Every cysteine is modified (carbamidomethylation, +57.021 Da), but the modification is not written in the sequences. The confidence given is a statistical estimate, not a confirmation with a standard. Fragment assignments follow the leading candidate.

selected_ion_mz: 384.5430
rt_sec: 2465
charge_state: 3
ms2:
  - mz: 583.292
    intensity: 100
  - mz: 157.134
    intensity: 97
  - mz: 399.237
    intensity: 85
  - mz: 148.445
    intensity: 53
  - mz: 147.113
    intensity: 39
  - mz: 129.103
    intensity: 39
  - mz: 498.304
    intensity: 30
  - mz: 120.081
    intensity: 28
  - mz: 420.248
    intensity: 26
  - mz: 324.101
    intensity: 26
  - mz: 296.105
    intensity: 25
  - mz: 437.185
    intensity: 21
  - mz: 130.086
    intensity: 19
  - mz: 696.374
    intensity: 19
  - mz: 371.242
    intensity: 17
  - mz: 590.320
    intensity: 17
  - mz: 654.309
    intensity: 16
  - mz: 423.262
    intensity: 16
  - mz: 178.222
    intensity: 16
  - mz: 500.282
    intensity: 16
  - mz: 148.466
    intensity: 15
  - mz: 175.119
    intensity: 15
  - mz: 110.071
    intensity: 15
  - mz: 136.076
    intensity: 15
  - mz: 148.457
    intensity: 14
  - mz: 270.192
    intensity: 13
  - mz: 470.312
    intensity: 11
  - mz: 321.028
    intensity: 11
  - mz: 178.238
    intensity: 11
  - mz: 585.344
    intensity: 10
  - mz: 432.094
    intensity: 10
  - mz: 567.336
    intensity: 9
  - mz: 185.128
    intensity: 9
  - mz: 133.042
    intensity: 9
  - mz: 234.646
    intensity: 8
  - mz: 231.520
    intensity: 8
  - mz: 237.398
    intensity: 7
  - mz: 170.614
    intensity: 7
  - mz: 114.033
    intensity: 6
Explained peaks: y1+ +K (147.113), y4+ +SSV (420.248), y6+ +SM[+15.9949] (654.309), b2+ +RI (270.192), b3+ +E (399.237), b4+ +V (498.304), b5+ +S (585.344), y1-H2O+ (129.103), y1-NH3+ (130.086), y6-CH4SO+ (590.320), a3+ (371.242), a4+ (470.312)
ID: RIEVSM[+15.9949]SSVK (confident)
Theoretical neutral mass: 1150.6016 Da
Precursor error: +4.8 ppm
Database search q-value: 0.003
Source protein: Galectin-3-binding protein (Lgals3bp, Q07797)
Neutral mass: 1150.607 Da

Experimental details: Taxonomy: Mus musculus. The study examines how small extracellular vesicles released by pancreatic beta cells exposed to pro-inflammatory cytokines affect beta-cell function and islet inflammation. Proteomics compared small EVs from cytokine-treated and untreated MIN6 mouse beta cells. Recorded for this sample: strain: MIN6; material: small extracellular vesicles from beta cells; treatment: pro-inflammatory cytokines. Enzymatic digestion was performed using trypsin. Run on Orbitrap Fusion Lumos, fragmented with HCD.